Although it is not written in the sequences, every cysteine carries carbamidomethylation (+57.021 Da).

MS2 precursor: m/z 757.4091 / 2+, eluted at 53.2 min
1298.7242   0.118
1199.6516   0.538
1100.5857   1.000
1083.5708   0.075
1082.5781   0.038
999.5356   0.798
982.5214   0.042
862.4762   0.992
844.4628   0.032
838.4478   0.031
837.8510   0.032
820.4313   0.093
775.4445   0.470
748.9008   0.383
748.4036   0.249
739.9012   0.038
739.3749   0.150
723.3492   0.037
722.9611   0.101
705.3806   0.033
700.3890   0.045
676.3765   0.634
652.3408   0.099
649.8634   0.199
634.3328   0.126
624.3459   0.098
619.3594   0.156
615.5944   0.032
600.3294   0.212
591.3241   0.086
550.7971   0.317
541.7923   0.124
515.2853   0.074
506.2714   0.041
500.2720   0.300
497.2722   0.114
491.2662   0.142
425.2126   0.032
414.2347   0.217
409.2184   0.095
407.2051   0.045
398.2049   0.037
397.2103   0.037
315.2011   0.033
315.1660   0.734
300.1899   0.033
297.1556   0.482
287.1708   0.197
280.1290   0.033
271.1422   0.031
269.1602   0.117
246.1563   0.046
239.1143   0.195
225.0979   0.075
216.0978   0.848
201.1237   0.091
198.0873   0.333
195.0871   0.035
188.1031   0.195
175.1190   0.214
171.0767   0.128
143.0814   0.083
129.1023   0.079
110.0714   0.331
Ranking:
- NTVVTHSVGPIYAR [99%]
Modified residues: none; Formula: C67H108N20O20; Calculated mass: 1512.8049 Da; Mass error: -0.8 ppm; Share of listed intensity explained: 92%; Backbone bonds with an ion: 12 of 13; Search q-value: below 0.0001; Precursor neutral mass: 1512.804 Da; Order taken from the database: P10-I11
Peak assignments: 110.07 [immonium H], 175.12 [y1+], 188.10 [a2+], 198.09 [b2-H2O+], 201.12 [internal-TV], 216.10 [b2+], 225.10 [internal-HS], 239.11 [internal-TH], 246.16 [y2+], 287.17 [a3+], 297.16 [b3-H2O+], 300.19 [internal-TVV], 315.17 [b3+], 397.21 [b4-NH3+], 409.22 [y3+], 414.23 [b4+], 425.21 [internal-VTHS], 491.27 [y9-H2O++], 497.27 [b5-H2O+], 500.27 [y9++], 515.29 [b5+], 541.79 [y10-H2O++], 550.80 [y10++], 591.32 [y11-H2O++], 600.33 [y11++], 619.36 [y5+], 624.35 [a6+], 634.33 [b6-H2O+], 649.86 [y12++], 652.34 [b6+], 676.38 [y6+], 700.39 [y13++], 739.37 [b7+], 748.40 [p-H2O++], 748.90 [p-NH3++], 775.44 [y7+], 820.43 [b8-H2O+], 838.45 [b8+], 844.46 [y8-H2O+], 862.48 [y8+], 999.54 [y9+], 1082.58 [y10-H2O+], 1100.59 [y10+], 1199.65 [y11+], 1298.72 [y12+]

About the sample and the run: The sample originates from Nematostella vectensis. Proteolytic enzyme: trypsin. Instrument = Q Exactive; fragmentation = HCD.